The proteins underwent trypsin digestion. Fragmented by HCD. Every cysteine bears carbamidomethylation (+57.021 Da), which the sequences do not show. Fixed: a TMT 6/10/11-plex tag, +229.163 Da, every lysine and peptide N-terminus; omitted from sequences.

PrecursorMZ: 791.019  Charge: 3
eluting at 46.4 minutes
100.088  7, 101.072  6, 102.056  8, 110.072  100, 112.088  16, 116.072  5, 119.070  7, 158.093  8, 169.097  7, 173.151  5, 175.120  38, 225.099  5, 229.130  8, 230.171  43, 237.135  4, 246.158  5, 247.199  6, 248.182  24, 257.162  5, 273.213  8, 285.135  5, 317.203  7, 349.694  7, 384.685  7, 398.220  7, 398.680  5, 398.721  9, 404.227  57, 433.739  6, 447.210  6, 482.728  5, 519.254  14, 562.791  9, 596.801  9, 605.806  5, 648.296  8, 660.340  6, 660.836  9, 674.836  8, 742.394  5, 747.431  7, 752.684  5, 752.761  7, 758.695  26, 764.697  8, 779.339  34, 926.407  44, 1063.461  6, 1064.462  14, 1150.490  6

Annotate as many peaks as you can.
175.12: y1+ +R; 246.16: y2+ +A; 404.23: y4+ +GT; 519.25: y5+ +D; 648.30: y6+ +E; 779.34: y7+ +M; 926.41: y8+ +F; 1063.46: y9+ +H; 1150.49: y10+ +S; 398.68: b5++; 447.21: b6++ +P; 482.73: b7++ +A; 158.09: y1-NH3+; 229.13: y2-NH3+; 349.69: b5-H3PO4++; 398.22: b6-H3PO4++; 433.74: b7-H3PO4++; 605.81: b10-H3PO4++; 169.10: int(PA); 225.10: int(SH); 285.14: int(HF); 101.07: imm Q; 102.06: imm E; 110.07: imm H; 112.09: imm R-NH3; 230.17: tag ion

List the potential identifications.
RGS(ph)GEPAEQSHFMEDGTAR
Conf.: 99%

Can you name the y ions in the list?
y1, y2, y4, y5, y6, y7, y8, y9 and y10.

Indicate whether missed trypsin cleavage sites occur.
The peptide has 1, after R1.

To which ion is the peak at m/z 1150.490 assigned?
m/z 1150.490 is due to y10+, that is, the last 10 residues (SHFMEDGTAR), charge 1+.

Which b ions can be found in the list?
b5, b6 and b7.